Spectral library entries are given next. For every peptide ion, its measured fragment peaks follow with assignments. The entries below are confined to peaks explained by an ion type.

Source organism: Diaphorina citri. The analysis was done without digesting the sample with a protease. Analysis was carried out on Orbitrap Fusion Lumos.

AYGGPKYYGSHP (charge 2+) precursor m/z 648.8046
- 110.07 (rel. 999) <imm(H)>
- 116.07 (rel. 274) <y(1)>
- 136.08 (rel. 165) <imm(Y)>
- 207.11 (rel. 262) <a(2)>
- 226.16 (rel. 84) <PK internal>
- 235.11 (rel. 80) <b(2)>
- 253.13 (rel. 61) <y(2)>
- 292.13 (rel. 47) <b(3)>
- 474.73 (rel. 48) <y(8)²⁺>
- 503.25 (rel. 24) <y(9)²⁺>
- 531.75 (rel. 121) <y(10)²⁺>
- 560.25 (rel. 71) <y(5)>
- 582.26 (rel. 101) <b(11)-H2O²⁺>
- 591.27 (rel. 172) <b(11)²⁺>
- 613.29 (rel. 23) <y(11)²⁺>
- 640.30 (rel. 87) <precursor-NH3²⁺>
- 696.33 (rel. 58) <PKYYGS internal>
- 719.35 (rel. 45) <b(7)-H2O>
- 737.36 (rel. 77) <b(7)>
- 833.39 (rel. 53) <y(7)-H2O>
- 900.43 (rel. 27) <b(8)>
- 957.44 (rel. 67) <b(9)>
- 1026.47 (rel. 173) <b(10)-H2O>
- 1044.48 (rel. 384) <b(10)>
- 1062.49 (rel. 87) <y(10)>
- 1181.53 (rel. 58) <b(11)>
P(correct): 99%

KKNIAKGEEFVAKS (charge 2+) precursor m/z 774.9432
- 234.15 (rel. 708) <y(2)>
- 257.20 (rel. 253) <b(2)>
- 287.17 (rel. 82) <y(3)-H2O>
- 305.18 (rel. 512) <y(3)>
- 404.25 (rel. 118) <y(4)>
- 484.33 (rel. 245) <b(4)>
- 555.37 (rel. 245) <b(5)>
- 573.32 (rel. 405) <b(10)²⁺>
- 622.85 (rel. 437) <b(11)²⁺>
- 646.85 (rel. 124) <y(12)²⁺>
- 658.37 (rel. 999) <b(12)²⁺>
- 683.47 (rel. 240) <b(6)>
- 710.90 (rel. 213) <y(13)²⁺>
- 722.42 (rel. 611) <b(13)²⁺>
- 765.94 (rel. 272) <precursor-H2O²⁺>
- 766.44 (rel. 393) <precursor-NH3²⁺>
- 866.44 (rel. 269) <y(8)>
- 994.54 (rel. 278) <y(9)>
- 998.58 (rel. 119) <b(9)>
- 1065.59 (rel. 314) <y(10)>
- 1145.64 (rel. 109) <b(10)>
- 1244.69 (rel. 576) <b(11)>
- 1292.72 (rel. 249) <y(12)>
- 1315.75 (rel. 622) <b(12)>
P(correct): 99%

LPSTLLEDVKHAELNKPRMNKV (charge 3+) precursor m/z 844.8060
- 102.06 (rel. 268) <imm(E)>
- 110.07 (rel. 752) <imm(H)>
- 183.15 (rel. 688) <a(2)>
- 211.14 (rel. 652) <b(2)>
- 268.13 (rel. 436) <PST-H2O internal>
- 286.14 (rel. 369) <PST internal>
- 381.21 (rel. 409) <b(4)-H2O>
- 399.23 (rel. 416) <b(4)>
- 484.31 (rel. 295) <a(5)>
- 512.31 (rel. 269) <b(5)>
- 718.90 (rel. 423) <y(12)²⁺>
- 744.42 (rel. 674) <y(6)>
- 774.42 (rel. 209) <y(13)-NH3²⁺>
- 782.95 (rel. 200) <y(13)²⁺>
- 807.11 (rel. 999) <y(21)³⁺>
- 832.48 (rel. 426) <y(14)²⁺>
- 889.99 (rel. 248) <y(15)²⁺>
- 954.51 (rel. 594) <y(16)²⁺>
- 986.56 (rel. 325) <y(8)>
- 1011.05 (rel. 945) <y(17)²⁺>
- 1067.61 (rel. 367) <y(18)²⁺>
- 1118.12 (rel. 376) <y(19)²⁺>
- 1153.13 (rel. 205) <y(20)-NH3²⁺>
- 1161.64 (rel. 982) <y(20)²⁺>
- 1210.17 (rel. 197) <y(21)²⁺>
- 1210.66 (rel. 281) <y(10)-H2O>
- 1228.68 (rel. 284) <y(10)>
- 1299.72 (rel. 367) <y(11)>
- 1436.79 (rel. 248) <y(12)>
P(correct): 99%